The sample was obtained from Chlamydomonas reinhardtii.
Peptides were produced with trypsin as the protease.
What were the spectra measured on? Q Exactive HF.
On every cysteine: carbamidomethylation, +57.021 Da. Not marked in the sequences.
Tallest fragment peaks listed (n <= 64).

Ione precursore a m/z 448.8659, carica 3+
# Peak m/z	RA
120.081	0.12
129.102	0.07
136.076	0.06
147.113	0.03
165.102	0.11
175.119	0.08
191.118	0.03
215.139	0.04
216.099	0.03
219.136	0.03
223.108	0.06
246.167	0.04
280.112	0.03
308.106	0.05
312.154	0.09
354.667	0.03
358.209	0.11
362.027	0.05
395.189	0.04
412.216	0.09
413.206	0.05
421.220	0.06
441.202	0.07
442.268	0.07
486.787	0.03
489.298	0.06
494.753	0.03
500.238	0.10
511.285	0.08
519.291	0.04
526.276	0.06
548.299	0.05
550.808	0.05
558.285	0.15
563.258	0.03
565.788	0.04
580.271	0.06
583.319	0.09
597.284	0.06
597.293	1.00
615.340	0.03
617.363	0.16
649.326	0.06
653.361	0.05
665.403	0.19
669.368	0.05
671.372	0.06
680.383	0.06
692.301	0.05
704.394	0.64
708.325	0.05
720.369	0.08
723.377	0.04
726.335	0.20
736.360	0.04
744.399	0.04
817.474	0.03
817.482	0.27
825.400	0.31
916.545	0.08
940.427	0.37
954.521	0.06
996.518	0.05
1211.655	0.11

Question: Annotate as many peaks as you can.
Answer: 175.119 is y1 +R | 500.238 is y4 +GHM | 597.293 is y5 +P | 726.335 is y6 +E | 825.400 is y7 +V | 413.206 is y7^2 | 940.427 is y8 +D | 308.106 is b2 +FC | 580.271 is y5-NH3 | 708.325 is y6-H2O | 354.667 is y6-H2O^2 | 280.112 is a2 | 312.154 is internal PDV | 120.081 is imm. F

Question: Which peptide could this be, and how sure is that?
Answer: FCPDVEPGHMR (confidence 0.99)

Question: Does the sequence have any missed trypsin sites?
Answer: No site was missed.

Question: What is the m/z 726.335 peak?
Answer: The peak at m/z 726.335 comes from y6, that is, the last 6 residues (EPGHMR), charge 1+.

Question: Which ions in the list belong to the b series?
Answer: b2.

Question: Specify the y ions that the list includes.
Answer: y1, y4, y5, y6, y7 and y8.